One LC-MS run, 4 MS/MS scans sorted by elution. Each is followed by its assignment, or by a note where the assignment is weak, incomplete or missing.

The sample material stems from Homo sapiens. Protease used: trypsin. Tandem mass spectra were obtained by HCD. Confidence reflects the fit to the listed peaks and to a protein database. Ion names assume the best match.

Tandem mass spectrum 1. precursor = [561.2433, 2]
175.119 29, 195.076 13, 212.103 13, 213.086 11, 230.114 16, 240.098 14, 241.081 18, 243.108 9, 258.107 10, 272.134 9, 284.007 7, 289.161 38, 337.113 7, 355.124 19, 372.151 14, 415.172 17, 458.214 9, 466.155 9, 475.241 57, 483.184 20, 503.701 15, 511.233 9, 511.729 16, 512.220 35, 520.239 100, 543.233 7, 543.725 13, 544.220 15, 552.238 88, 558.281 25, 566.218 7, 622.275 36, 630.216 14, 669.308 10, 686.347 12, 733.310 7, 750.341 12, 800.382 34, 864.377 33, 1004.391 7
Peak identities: 175.119 is y_1; 230.114 is a_2; 240.098 is b_2-H2O; 241.081 is b_2-NH3; 243.108 is internal NQ; 258.107 is b_2; 272.134 is y_2-NH3; 289.161 is y_2; 355.124 is b_3-NH3; 372.151 is b_3; 458.214 is y_3-NH3; 475.241 is y_3; 483.184 is b_4-NH3; 552.238 is p-H2O 2+; 558.281 is y_4-CH4SO; 622.275 is y_4; 630.216 is b_5-NH3; 733.310 is y_5-NH3; 750.341 is y_5; 800.382 is y_6-CH4SO; 864.377 is y_6
Putative IDs:
1. QENQM(ox)WNR (prob. 0.99)

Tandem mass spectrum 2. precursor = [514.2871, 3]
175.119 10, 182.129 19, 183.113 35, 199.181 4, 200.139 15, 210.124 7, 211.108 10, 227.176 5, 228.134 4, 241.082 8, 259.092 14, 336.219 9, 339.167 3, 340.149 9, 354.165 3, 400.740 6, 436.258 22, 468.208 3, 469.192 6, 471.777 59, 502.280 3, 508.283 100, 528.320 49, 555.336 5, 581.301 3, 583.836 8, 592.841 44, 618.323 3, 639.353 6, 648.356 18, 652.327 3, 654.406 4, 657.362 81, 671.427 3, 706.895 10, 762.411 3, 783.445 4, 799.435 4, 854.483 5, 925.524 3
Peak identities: 175.119 is y_1; 200.139 is a_2; 210.124 is b_2-H2O; 211.108 is b_2-NH3; 228.134 is b_2; 241.082 is internal EE-H2O; 259.092 is internal EE; 336.219 is y_5 2+; 339.167 is b_3-H2O; 340.149 is b_3-NH3; 400.740 is y_6 2+; 436.258 is y_7 2+; 468.208 is b_4-H2O; 469.192 is b_4-NH3; 471.777 is y_8 2+; 508.283 is p-H2O 3+; 528.320 is y_9 2+; 555.336 is y_4-NH3; 583.836 is y_10-H2O 2+; 592.841 is y_10 2+; 618.323 is b_11-H2O 2+; 648.356 is y_11-H2O 2+; 652.327 is b_6-H2O; 654.406 is y_5-NH3; 657.362 is y_11 2+; 671.427 is y_5; 706.895 is y_12 2+; 783.445 is y_6-NH3; 854.483 is y_7-NH3; 925.524 is y_8-NH3
Putative IDs:
1. QVEELAAEVQRLR (prob. 0.99)

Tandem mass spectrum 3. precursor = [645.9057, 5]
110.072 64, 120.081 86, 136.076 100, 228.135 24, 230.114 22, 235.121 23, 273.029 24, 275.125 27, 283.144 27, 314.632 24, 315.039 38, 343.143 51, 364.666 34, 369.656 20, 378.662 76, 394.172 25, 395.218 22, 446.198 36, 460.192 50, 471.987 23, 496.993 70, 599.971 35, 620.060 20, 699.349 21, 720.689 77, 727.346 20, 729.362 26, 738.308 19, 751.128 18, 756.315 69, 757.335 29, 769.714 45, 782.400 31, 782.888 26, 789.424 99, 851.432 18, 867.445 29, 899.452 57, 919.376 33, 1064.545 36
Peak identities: 110.072 is imm. H; 120.081 is imm. F; 136.076 is imm. Y; 235.121 is internal PH; 275.125 is b_2; 314.632 is b_5 2+; 343.143 is b_6 2+; 369.656 is b_7-H2O 2+; 378.662 is b_7 2+; 394.172 is b_3-H2O; 395.218 is y_6 2+; 460.192 is b_8 2+; 599.971 is y_14 3+; 720.689 is y_18 3+; 738.308 is b_7-H2O; 756.315 is b_7; 769.714 is y_19 3+; 782.400 is y_12 2+; 789.424 is y_6; 867.445 is y_14-CH4SO 2+; 899.452 is y_14 2+; 919.376 is b_8
Putative IDs:
1. HHHTDGAYFGTGFPHMLFM(ox)VHPEYRPK (prob. 0.55)
2. HHHTDGAYFGTGFPHM(ox)LFMVHPEYRPK (prob. 0.35)

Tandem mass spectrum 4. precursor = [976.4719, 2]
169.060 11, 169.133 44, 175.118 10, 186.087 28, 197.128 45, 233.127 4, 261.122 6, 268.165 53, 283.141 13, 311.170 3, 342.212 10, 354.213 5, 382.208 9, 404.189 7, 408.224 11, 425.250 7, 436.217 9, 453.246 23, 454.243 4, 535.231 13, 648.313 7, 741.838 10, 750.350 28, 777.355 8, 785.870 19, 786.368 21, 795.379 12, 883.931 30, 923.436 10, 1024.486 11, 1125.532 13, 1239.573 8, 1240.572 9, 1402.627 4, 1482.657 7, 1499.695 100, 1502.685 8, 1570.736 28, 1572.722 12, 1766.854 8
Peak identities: 169.060 is b_2-NH3; 169.133 is internal PV-CO; 175.118 is y_1; 186.087 is b_2; 197.128 is internal PV; 233.127 is internal PY-CO; 261.122 is internal PY; 268.165 is internal PVA; 283.141 is b_3; 354.213 is a_4; 382.208 is b_4; 404.189 is y_3; 425.250 is a_5; 436.217 is b_5-NH3; 453.246 is b_5; 535.231 is y_4; 648.313 is y_5; 741.838 is y_12-NH3 2+; 750.350 is y_12 2+; 777.355 is y_13-NH3 2+; 785.870 is y_13 2+; 786.368 is y_13 2+ isotope; 795.379 is y_6; 883.931 is y_15 2+; 923.436 is y_7; 1024.486 is y_8; 1125.532 is y_9; 1239.573 is y_10; 1240.572 is y_10 isotope; 1402.627 is y_11; 1482.657 is y_12-NH3; 1499.695 is y_12; 1570.736 is y_13; 1766.854 is y_15
Putative IDs:
1. GQPVAPYNTTQFLMNDR (prob. 0.99)